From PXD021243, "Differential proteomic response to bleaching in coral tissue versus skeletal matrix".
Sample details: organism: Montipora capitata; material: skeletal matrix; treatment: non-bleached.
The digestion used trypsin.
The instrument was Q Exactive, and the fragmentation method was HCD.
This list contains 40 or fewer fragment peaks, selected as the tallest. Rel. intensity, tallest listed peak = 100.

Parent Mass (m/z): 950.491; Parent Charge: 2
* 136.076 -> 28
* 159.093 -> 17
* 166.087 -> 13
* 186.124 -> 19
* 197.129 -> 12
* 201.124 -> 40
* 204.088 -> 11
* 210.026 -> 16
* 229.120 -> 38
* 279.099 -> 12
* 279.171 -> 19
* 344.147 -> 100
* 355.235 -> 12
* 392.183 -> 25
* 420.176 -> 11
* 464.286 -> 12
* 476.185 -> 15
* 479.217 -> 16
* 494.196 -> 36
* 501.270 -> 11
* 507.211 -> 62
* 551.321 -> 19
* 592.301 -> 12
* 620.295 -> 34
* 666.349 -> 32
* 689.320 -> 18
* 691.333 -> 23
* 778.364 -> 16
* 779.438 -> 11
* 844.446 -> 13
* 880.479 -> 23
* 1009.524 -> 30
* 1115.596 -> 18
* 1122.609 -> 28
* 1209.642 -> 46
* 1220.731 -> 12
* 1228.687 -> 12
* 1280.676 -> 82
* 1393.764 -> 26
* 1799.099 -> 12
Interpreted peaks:
166.087,y1 +F
279.171,y2 +L
464.286,y4 +GK
551.321,y5 +S
666.349,y6 +D
779.438,y7 +I
880.479,y8 +T
1009.524,y9 +E
1122.609,y10 +L
1209.642,y11 +S
1280.676,y12 +A
1393.764,y13 +L
229.120,b2 +DL
344.147,b3 +D
507.211,b4 +Y
620.295,b5 +L
691.333,b6 +A
778.364,b7 +S
201.124,a2
479.217,a4
592.301,a5
186.124,internal GK
279.099,internal DY
392.183,internal LDY
136.076,imm Y
Hits:
- DLDYLASLETIDSGKLF (confidence 0.99)
Modified residues: none
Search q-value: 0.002